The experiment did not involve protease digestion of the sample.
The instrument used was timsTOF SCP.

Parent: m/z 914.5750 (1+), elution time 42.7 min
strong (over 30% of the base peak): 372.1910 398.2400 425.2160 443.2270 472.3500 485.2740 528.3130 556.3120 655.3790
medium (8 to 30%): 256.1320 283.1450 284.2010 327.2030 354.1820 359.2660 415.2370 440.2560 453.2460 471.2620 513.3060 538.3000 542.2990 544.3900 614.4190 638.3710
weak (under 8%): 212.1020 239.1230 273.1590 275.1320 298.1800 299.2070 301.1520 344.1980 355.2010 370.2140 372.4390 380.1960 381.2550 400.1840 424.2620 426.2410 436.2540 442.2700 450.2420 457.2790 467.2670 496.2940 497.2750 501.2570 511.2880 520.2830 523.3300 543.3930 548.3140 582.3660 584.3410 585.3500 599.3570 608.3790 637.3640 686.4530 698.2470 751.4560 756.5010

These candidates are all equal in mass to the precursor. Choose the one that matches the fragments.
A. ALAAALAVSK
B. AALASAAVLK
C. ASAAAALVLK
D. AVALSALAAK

Choice C (ASAAAALVLK). The b and y ion matches total 3 for A, 5 for B, 10 for C and 2 for D.

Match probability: 99%
Assignments: y3 = 359.2660, y4 = 472.3500, y5 = 543.3930, y6 = 614.4190, y8 = 756.5010, b4 = 301.1520, b5 = 372.1910, b6 = 443.2270, b7 = 556.3120, b8 = 655.3790, b5-H2O = 354.1820, b6-H2O = 425.2160, b7-H2O = 538.3000, b8-H2O = 637.3640, a4 = 273.1590, a5 = 344.1980, a6 = 415.2370, a7 = 528.3130, ALV internal = 284.2010, AAAL internal = 327.2030